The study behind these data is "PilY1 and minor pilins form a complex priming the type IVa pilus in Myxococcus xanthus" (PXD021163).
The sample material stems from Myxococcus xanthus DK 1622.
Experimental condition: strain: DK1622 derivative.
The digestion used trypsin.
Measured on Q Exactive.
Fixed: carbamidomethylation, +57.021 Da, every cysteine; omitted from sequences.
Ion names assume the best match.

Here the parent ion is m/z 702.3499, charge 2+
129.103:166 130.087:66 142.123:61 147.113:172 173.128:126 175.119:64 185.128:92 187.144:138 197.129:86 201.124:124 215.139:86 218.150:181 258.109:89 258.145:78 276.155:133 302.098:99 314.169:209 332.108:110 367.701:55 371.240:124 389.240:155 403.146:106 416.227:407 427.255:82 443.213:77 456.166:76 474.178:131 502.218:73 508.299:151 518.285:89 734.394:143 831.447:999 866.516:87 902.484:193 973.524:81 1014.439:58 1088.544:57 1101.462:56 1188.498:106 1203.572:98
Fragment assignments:
m/z 175.119: y1
m/z 371.240: y3
m/z 508.299: y4
m/z 734.394: y6
m/z 367.701: y6^2
m/z 831.447: y7
m/z 416.227: y7^2
m/z 902.484: y8
m/z 973.524: y9
m/z 1088.544: y10
m/z 1203.572: y11
m/z 201.124: b2
m/z 502.218: b5
m/z 173.128: a2
m/z 197.129: int(PV)
m/z 258.109: int(DAA)
m/z 302.098: int(DDA)
m/z 332.108: int(TDD)
m/z 403.146: int(TDDA)
First choice: VTDDAAPPEHPVR
Chance of being right: 0.99
Other contenders: none found
Molecular formula: C60H94N18O21 | Monoisotopic mass: 1402.6841 Da | Share of listed intensity explained: 58% | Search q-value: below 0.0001 | Precursor neutral mass: 1402.685 Da | Stretches of unproven order: V1-T2, P8-E9, P11-V12